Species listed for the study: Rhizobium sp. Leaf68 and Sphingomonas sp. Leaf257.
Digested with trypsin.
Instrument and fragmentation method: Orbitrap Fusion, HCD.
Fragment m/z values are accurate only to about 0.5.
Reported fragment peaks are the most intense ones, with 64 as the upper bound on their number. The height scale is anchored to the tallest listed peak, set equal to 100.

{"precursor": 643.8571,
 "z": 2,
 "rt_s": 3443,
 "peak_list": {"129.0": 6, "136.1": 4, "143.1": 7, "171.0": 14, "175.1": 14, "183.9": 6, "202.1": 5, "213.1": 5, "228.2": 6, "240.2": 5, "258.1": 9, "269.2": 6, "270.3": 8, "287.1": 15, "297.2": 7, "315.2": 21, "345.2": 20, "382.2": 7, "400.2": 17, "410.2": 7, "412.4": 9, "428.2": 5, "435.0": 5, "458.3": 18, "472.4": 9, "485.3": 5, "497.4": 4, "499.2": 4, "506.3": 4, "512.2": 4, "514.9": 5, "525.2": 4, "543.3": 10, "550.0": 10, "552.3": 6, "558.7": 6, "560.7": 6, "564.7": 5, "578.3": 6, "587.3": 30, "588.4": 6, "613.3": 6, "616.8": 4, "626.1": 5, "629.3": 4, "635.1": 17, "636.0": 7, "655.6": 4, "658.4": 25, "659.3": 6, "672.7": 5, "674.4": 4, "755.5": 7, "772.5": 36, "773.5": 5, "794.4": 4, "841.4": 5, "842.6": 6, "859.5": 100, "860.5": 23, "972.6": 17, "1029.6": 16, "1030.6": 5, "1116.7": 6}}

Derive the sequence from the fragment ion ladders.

For precursor m/z 643.8571 and charge 2+: neutral mass 1285.700 Da.

y ladder, read from the C-terminal end, beginning with water plus a proton (19.018):
y1 175.1: +156.1 = R
y3 345.2: +170.1 = a gap (could be A + V, or G + L/I, in either order)
y4 458.3: +113.1 = L/I
y5 587.3: +129.0 = E
y6 658.4: +71.1 = A
y7 772.5: +114.1 = N
y8 859.5: +87.0 = S
y9 972.6: +113.1 = L/I
y10 1029.6: +57.0 = G
y11 1116.7: +87.1 = S
Last y ion to whole peptide (MH+): 170.0 = a gap (could be A + V, or G + L/I, in either order)

Reading the b ions from the N-terminus, with a proton (1.007) as the start:
b2 171.0: +170.0 = a gap (could be A + V, or G + L/I, in either order)
b3 258.1: +87.1 = S
b4 315.2: +57.1 = G
b5 428.2: +113.0 = L/I
b7 629.3: +201.1 = a gap (could be N + S, in either order)

Result: (170.0 Da)SGLSNAEL(170.1 Da)R, incomplete where a mass is shown. Each L may be isoleucine.

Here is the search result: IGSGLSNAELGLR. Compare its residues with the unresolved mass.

170.0: IG, 170.106 by calculation
170.1: GL, 170.106 by calculation
Total: 1285.699 Da calculated, 1285.700 Da from the precursor.

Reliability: 0.99
Peak identities: a2 = 143.1; b2 = 171.0; y1 = 175.1; b3-18 = 240.2; b3 = 258.1; y2-18 = 270.3; a4 = 287.1; b4-18 = 297.2; b4 = 315.2; y3 = 345.2; a5 = 400.2; b5-18 = 410.2; b5 = 428.2; y4 = 458.3; b6-18 = 497.4; y11-18(2+) = 550.0; y5 = 587.3; y5 iso1 = 588.4; b7 = 629.3; parent-18(2+) = 635.1; y6 = 658.4; y6 iso1 = 659.3; y7-17 = 755.5; y7 = 772.5; y7 iso1 = 773.5; y8-18 = 841.4; y8 = 859.5; y8 iso1 = 860.5; y9 = 972.6; y10 = 1029.6; y10 iso1 = 1030.6; y11 = 1116.7